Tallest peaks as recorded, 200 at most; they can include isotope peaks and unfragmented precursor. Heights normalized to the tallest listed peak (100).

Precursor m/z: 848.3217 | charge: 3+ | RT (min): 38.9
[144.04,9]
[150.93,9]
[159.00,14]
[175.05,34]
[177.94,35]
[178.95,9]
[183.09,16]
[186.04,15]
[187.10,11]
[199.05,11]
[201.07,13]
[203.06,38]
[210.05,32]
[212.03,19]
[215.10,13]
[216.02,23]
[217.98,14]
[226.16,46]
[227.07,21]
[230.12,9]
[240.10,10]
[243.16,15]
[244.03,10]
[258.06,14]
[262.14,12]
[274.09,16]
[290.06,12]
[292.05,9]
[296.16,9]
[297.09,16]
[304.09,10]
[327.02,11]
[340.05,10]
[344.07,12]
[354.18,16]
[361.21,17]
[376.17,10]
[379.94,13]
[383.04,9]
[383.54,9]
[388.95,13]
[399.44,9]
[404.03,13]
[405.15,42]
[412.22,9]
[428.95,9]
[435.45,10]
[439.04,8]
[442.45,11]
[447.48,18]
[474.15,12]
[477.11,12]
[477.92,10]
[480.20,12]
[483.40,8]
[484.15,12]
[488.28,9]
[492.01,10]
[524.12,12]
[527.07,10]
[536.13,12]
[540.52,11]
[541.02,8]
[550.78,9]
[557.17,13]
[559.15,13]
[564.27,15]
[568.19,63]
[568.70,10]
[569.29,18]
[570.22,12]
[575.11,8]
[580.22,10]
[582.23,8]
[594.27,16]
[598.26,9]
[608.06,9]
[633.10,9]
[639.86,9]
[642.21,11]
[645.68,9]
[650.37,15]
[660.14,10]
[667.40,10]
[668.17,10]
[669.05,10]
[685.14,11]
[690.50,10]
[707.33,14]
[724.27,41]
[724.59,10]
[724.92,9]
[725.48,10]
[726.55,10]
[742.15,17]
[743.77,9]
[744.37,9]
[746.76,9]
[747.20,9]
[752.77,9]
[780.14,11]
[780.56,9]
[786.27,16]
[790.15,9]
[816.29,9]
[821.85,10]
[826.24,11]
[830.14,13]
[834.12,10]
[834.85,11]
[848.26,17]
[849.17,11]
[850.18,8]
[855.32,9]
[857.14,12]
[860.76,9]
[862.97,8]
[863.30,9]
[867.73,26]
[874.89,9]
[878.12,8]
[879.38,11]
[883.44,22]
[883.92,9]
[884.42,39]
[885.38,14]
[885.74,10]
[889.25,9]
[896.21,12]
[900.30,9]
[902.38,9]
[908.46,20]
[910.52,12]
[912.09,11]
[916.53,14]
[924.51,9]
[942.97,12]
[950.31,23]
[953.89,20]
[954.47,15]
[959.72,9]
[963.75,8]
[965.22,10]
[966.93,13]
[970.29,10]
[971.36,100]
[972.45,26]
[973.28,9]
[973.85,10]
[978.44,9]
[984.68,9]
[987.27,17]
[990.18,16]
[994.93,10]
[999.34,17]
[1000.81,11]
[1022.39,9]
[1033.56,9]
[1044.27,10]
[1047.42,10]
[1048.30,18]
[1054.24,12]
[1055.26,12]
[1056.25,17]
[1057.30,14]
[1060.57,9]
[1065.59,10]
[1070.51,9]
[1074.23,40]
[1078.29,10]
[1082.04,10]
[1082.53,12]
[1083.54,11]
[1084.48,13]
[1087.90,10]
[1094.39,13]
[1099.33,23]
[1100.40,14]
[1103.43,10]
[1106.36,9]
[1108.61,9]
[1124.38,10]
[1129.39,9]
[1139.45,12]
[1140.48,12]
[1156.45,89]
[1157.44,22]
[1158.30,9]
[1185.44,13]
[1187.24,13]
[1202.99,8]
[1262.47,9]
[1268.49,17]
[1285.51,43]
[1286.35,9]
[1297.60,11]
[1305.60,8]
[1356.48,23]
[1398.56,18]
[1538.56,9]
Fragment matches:
m/z 175.05: y1
m/z 304.09: y2
m/z 405.15: y3
m/z 203.06: y3++
m/z 568.19: y4
m/z 724.27: y6
m/z 884.42: y7
m/z 971.36: y8
m/z 1099.33: y9
m/z 1156.45: y10
m/z 1285.51: y11
m/z 1356.48: y12
m/z 217.98: b2
m/z 742.15: b6
m/z 1074.23: b9
m/z 1187.24: b10
m/z 707.33: y6-NH3
m/z 1139.45: y10-NH3
m/z 1056.25: b9-H2O
m/z 885.38: y7 13C
m/z 972.45: y8 13C
m/z 1057.30: b9-H2O 13C
m/z 1100.40: y9 13C
m/z 1157.44: y10 13C
m/z 1286.35: y11 13C
Proposed peptide: GC[+57.0215]GC[+57.0215]C[+57.0215]M[+15.9949]TC[+57.0215]ALAEGQSC[+57.0215]GVYTER
ID confidence: 0.99
Not ruled out: none
Modifications: carbamidomethylation on C2, carbamidomethylation on C4, carbamidomethylation on C5, oxidation on M6, carbamidomethylation on C8 and carbamidomethylation on C16
Precursor error: -1.6 ppm
Matched intensity: 27%
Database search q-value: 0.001
Measured neutral mass: 2541.943 Da

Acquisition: The digest was prepared with trypsin. Precursors were fragmented using HCD. Fragment masses are of low resolution, good to about 0.5 m/z.